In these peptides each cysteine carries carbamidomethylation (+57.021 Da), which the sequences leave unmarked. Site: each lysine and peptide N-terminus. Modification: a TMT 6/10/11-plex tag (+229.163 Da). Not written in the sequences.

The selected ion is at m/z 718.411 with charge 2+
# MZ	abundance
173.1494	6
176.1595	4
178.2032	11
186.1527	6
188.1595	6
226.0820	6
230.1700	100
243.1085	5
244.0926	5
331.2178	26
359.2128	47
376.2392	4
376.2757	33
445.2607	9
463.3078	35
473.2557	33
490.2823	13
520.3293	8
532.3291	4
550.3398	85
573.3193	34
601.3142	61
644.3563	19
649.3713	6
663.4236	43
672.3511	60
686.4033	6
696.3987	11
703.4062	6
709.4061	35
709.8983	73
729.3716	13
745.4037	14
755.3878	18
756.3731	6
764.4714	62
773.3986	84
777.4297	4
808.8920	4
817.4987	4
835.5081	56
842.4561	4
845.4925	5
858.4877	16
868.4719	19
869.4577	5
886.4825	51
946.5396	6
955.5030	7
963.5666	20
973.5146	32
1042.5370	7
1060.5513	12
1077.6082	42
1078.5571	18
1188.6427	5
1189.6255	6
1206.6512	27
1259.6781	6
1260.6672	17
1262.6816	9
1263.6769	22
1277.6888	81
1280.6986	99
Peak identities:
ion	m/z
y1	376.2757
y2	463.3078
y3	550.3398
y4	663.4236
y5	764.4714
y6	835.5081
y7	963.5666
y8	1077.6082
b1	359.2128
b2	473.2557
b3	601.3142
b4	672.3511
b5	773.3986
b6	886.4825
b7	973.5146
b8	1060.5513
y3-H2O	532.3291
y6-H2O	817.4987
y7-NH3	946.5396
b5-H2O	755.3878
b5-NH3	756.3731
b6-H2O	868.4719
b6-NH3	869.4577
b7-H2O	955.5030
b8-H2O	1042.5370
a1	331.2178
a2	445.2607
a3	573.3193
a4	644.3563
a5	745.4037
a6	858.4877
p-H2O 2+	709.4061
p-NH3 2+	709.8983
internal-NQ	243.1085
whole tag	230.1700
Matches: {"ENQATISSK": 0.99}
Modified residues: only the fixed ones
Calculated mass: 1434.8084 Da
Backbone bonds with an ion: 8 of 8
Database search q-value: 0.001
Measured neutral mass: 1434.807 Da
Termini: one end was not made by the enzyme

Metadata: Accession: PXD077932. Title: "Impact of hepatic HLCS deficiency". Sample organism: Mus musculus. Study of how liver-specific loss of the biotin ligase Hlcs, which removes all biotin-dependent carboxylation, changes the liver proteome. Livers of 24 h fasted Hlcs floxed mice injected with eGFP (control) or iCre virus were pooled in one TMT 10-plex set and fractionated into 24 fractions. Conditions of this sample: run type: fraction series; material: liver; genotype: Hlcs floxed; time: 24 h fasted; tmt mix: eGFP-injected control and iCre-injected Hlcs liver knockout; fraction: 16. The digesting enzyme was trypsin. Note that the data were acquired on Orbitrap Fusion Lumos with HCD fragmentation.